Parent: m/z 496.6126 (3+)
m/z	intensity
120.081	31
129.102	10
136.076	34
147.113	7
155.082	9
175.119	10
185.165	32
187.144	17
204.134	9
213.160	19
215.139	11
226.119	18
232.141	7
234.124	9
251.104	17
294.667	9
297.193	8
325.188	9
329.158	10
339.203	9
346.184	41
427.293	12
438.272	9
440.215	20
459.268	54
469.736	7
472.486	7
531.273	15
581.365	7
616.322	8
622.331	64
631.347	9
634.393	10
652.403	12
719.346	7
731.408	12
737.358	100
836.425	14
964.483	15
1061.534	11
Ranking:
#1 IVLTPGAVDYLNGR (almost certain, 99%)
Modifications: none
Elemental formula: C67H110N18O20
Monoisotopic mass: 1486.8144 Da
Mass error: +1.1 ppm
Matched intensity: 78%
Bonds covered: 11 of 13
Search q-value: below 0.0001
Protein: Large ribosomal subunit protein uL4c (KIW84_046333, A0A9D4XMU7)
Location: 248-261
Taxon: Pisum sativum
Precursor neutral mass: 1486.816 Da
Explained peaks:
136.076  Imm-Y
155.082  internal PG
175.119  y1
185.165  a2
187.144  internal LT-CO
213.160  b2
215.139  internal LT
226.119  internal PGA
232.141  y2
325.188  internal PGAV
329.158  y3-NH3
346.184  y3
427.293  b4
440.215  internal PGAVD
459.268  y4
531.273  y10^2+
581.365  b6
622.331  y5
634.393  b7-H2O
652.403  b7
719.346  y6-H2O
737.358  y6
836.425  y7
964.483  y9
1061.534  y10

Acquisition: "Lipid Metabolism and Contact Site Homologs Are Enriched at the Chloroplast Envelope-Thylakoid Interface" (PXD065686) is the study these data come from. The sample under study is from Lathyrus oleraceus. The sample: material: chloroplast membrane fraction; extract: sucrose gradient membrane fraction, in-gel tryptic digest. The protease used was trypsin. Which instrument? Orbitrap Eclipse.